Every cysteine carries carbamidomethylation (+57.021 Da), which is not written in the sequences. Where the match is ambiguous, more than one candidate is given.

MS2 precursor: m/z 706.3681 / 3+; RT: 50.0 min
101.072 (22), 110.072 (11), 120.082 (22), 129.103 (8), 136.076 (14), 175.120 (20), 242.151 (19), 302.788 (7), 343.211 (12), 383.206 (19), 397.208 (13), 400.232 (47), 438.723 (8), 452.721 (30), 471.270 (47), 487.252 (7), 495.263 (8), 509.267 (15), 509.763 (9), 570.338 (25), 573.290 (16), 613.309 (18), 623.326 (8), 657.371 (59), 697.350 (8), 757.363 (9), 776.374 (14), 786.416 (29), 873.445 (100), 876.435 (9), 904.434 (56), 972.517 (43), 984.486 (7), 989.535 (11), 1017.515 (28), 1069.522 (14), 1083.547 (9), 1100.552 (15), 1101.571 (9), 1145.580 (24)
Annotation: [(175.12, "y(1)"), (400.23, "y(4)"), (471.27, "y(5)"), (570.34, "y(6)"), (657.37, "y(7)"), (786.42, "y(8)"), (873.45, "y(9)"), (972.52, "y(10)"), (613.31, "b(5)"), (776.37, "b(6)"), (904.43, "b(7)"), (452.72, "b(7)²⁺"), (1017.52, "b(8)"), (509.27, "b(8)²⁺"), (1145.58, "b(9)"), (573.29, "b(9)²⁺"), (383.21, "y(4)-NH3"), (1083.55, "y(11)-NH3"), (876.44, "a(7)"), (242.15, "int QL"), (757.36, "int PRPDYQ"), (101.07, "imm(Q)"), (120.08, "imm(F)"), (136.08, "imm(Y)")]
Best candidate: FPRPDYQLQVSESVAPGAR (confidence 0.99)
Mods: none; Formula: C94H145N27O29; Monoisotopic mass: 2116.0702 Da; Precursor mass error: +5.8 ppm; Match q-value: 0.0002

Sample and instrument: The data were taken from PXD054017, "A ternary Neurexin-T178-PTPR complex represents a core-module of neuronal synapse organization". The study's record names Mus musculus and Rattus norvegicus. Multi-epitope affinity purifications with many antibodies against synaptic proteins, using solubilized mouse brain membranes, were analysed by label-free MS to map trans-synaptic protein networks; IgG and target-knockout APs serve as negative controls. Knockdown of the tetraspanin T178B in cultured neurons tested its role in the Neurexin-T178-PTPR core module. Enzyme used for proteolysis: trypsin. Fragmentation: HCD.